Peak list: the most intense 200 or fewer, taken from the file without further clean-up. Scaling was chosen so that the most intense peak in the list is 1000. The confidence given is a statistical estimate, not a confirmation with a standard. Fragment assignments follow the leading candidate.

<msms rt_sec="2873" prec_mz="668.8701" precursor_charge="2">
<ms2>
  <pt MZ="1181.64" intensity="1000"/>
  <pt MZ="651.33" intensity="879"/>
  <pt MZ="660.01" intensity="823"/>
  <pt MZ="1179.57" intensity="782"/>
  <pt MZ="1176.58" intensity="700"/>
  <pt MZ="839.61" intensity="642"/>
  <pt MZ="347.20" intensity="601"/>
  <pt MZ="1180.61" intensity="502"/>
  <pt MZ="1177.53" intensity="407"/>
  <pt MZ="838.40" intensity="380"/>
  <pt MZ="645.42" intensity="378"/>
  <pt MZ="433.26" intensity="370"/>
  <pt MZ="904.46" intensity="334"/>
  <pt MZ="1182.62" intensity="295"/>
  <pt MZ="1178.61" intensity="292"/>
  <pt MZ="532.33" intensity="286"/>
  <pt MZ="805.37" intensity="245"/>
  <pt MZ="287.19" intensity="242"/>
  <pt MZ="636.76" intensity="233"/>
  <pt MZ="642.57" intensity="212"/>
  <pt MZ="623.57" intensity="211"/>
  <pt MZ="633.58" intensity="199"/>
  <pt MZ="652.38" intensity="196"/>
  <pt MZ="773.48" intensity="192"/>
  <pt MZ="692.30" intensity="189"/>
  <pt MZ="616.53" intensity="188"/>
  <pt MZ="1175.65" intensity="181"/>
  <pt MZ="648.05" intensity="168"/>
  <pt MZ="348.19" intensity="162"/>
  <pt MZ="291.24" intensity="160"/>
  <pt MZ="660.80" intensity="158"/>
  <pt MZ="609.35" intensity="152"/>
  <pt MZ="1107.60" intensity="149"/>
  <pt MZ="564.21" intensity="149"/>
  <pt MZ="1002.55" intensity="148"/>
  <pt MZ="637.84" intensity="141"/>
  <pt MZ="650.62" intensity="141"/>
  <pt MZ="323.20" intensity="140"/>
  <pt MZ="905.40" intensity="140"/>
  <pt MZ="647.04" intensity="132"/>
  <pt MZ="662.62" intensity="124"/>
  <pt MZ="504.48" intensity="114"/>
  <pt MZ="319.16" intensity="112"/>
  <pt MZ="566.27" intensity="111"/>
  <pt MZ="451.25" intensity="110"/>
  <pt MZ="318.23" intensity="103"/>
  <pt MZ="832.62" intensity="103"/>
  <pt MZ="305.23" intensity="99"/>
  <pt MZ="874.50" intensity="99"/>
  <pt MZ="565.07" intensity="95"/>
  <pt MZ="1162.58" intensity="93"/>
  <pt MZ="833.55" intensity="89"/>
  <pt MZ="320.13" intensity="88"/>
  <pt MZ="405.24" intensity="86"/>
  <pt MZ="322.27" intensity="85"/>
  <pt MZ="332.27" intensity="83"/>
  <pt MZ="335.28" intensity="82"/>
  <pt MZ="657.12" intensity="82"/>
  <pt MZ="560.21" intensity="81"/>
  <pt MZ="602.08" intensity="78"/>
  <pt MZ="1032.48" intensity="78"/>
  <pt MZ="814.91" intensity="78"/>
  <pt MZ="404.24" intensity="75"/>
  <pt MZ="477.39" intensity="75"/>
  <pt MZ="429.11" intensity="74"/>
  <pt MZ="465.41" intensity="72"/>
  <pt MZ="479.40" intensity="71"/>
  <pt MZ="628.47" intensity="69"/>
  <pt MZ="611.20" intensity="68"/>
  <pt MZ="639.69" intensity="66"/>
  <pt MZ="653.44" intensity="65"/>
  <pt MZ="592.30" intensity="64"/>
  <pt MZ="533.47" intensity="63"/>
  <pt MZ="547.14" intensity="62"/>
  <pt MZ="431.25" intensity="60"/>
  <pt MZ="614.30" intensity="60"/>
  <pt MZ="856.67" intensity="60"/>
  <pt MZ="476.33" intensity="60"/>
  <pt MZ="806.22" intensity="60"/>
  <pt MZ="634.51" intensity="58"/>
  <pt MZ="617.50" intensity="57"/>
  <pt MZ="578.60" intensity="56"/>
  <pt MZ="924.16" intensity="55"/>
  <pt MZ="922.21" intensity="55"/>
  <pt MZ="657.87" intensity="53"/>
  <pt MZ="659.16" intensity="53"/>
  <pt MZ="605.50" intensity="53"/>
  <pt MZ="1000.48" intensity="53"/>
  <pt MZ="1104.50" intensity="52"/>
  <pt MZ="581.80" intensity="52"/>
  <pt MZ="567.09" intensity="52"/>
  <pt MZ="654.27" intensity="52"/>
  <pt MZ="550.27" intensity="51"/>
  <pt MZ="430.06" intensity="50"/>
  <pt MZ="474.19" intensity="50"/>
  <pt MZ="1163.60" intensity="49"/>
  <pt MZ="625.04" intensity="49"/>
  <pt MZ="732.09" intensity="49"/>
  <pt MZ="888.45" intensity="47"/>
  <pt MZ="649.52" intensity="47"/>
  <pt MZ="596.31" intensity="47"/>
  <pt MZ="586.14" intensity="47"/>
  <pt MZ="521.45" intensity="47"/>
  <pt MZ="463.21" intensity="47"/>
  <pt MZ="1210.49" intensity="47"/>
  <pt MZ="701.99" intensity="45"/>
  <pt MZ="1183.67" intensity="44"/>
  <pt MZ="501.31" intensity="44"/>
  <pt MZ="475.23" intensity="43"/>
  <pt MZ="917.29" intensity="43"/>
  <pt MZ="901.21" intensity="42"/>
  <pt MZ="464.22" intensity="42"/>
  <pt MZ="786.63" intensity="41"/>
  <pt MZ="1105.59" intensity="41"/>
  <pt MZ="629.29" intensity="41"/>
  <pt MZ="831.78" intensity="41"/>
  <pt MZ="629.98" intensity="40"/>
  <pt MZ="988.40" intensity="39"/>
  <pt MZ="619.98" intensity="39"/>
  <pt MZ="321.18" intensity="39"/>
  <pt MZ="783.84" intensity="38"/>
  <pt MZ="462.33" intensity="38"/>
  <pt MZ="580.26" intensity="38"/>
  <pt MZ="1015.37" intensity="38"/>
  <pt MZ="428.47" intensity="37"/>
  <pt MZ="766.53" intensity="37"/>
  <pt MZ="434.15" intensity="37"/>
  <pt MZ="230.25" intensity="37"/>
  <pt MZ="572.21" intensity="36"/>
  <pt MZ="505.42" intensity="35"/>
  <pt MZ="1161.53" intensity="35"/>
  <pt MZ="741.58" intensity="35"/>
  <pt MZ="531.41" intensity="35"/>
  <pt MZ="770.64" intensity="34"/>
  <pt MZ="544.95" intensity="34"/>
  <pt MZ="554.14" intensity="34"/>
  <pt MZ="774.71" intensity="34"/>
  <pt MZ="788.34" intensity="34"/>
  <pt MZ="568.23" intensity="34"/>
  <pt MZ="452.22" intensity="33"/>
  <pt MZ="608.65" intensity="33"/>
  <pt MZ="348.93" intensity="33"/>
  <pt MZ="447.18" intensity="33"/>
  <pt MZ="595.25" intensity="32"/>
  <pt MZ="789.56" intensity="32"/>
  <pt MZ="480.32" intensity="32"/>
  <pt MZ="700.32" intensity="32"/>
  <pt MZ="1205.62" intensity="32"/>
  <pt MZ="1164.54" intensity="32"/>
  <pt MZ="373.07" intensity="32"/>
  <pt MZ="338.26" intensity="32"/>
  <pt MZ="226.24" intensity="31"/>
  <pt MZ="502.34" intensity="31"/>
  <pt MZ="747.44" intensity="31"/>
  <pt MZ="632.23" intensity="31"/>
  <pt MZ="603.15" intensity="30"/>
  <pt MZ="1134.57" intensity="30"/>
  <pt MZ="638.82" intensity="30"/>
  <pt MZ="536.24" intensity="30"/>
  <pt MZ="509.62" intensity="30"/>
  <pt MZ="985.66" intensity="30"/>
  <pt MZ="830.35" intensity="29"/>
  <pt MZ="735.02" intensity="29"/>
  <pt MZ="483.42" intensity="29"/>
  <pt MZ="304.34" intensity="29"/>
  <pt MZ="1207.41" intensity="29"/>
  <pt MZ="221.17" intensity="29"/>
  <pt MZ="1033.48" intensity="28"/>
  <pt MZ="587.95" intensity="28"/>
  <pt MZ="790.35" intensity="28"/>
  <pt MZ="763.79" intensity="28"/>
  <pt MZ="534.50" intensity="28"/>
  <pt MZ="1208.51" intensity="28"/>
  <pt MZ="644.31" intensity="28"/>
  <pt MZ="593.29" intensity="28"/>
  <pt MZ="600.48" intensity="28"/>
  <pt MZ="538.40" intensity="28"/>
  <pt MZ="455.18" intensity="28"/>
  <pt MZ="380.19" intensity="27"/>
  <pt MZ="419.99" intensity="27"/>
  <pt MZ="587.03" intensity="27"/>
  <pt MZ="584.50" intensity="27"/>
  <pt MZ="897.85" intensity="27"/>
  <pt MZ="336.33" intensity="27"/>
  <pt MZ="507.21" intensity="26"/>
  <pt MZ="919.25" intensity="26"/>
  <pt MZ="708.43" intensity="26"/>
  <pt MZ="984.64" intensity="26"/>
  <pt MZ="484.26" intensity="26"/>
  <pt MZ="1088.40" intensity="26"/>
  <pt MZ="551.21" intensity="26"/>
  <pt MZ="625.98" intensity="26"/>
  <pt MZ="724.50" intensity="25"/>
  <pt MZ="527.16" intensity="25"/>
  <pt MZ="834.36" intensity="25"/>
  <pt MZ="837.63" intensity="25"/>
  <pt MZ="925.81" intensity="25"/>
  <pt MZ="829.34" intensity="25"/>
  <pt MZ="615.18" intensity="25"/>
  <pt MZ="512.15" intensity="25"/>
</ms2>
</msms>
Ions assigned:
- prec-H2O^2, 660.01
- b3, 645.42
- b1, 433.26
- y7, 904.46
- b2, 532.33
- y6, 805.37
- b4, 773.48
- y5, 692.30
- y4, 564.21
- b6, 1002.55
- y7 13C, 905.40
- a2, 504.48
- b5, 874.50
- b7, 1162.58
- a1, 405.24
- y2, 335.28
- b3-NH3, 628.47
- b2 13C, 533.47
- y6 13C, 806.22
- b7 13C, 1163.60
- y3, 463.21
- b1 13C, 434.15
Assignment: (+304.21)-QVLQTQC(+57.02)R
Posterior probability: 99%
Modifications: a TMTpro tag on the N-terminus and carbamidomethylation on C7 | Cleavages seen: 7 of 7 | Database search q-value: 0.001 | Protein: Genetic suppressor element 1 (GSE1, Q14687) | Residues: 1145-1152 | Neutral mass: 1335.726 Da | Residues the ladder does not order: none

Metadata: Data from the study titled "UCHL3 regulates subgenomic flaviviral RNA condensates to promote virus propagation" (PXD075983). The biological source of the sample is Homo sapiens. Experimental condition: strain: HEK293; material: streptavidin pulldown of cell lysate; extract: biotinylated proteins (BASU proximity labelling, streptavidin enrichment); mixed conditions: ZIKV sfRNA-BoxB or control RNA motif, Zika virus or mock infection. The proteins underwent trypsin digestion. Note that the data were acquired on Q Exactive HF with CID fragmentation. MS2 resolution: low (0.5 m/z tolerance).